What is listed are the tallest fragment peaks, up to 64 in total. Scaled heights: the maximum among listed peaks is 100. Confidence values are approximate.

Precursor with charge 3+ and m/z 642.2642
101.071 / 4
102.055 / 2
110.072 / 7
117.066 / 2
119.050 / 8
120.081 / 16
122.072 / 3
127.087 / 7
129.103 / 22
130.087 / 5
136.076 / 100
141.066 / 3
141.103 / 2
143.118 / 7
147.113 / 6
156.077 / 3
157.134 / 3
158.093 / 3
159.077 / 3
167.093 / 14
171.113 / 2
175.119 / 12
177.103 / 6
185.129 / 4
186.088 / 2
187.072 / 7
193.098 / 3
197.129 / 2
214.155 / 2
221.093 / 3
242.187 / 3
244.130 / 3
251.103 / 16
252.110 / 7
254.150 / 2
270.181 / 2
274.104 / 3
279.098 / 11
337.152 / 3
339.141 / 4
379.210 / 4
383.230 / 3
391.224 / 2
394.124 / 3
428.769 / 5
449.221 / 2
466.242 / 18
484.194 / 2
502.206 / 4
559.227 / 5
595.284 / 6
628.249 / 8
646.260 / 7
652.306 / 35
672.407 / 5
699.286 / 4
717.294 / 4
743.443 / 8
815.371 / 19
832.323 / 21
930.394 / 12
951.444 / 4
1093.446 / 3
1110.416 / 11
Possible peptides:
  [+57.0215]-HGSYGSADYDYGESGFR | 40%
  H[+57.0215]GSYGSADYDYGESGFR | 30%
Observed mass: 1923.771 Da
What each peak is (first sequence): 102.055 imm. E, 110.072 imm. H, 120.081 imm. F, 136.076 imm. Y, 141.066 int(SA-H2O), 158.093 y1-NH3, 159.077 int(SA), 167.093 a1, 175.119 y1, 187.072 int(AD), 193.098 int(YG-CO), 221.093 int(YG), 251.103 int(SY), 252.110 b2, 274.104 int(SAD), 279.098 int(DY), 339.141 b3, 379.210 y3, 394.124 int(DYD), 466.242 y4, 484.194 b4-H2O, 502.206 b4, 559.227 b5, 595.284 y5, 628.249 b6-H2O, 646.260 b6, 652.306 y6, 699.286 b7-H2O, 717.294 b7, 815.371 y7, 832.323 b8, 930.394 y8, 1110.416 b10

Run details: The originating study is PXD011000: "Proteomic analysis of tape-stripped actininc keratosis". Sample source (organism): Homo sapiens. Experimental condition: material: skin stratum corneum (tape strip); clinical group: actinic keratosis lesion. The sample was digested using trypsin. For these measurements the instrument was Q Exactive and fragmentation was done by HCD.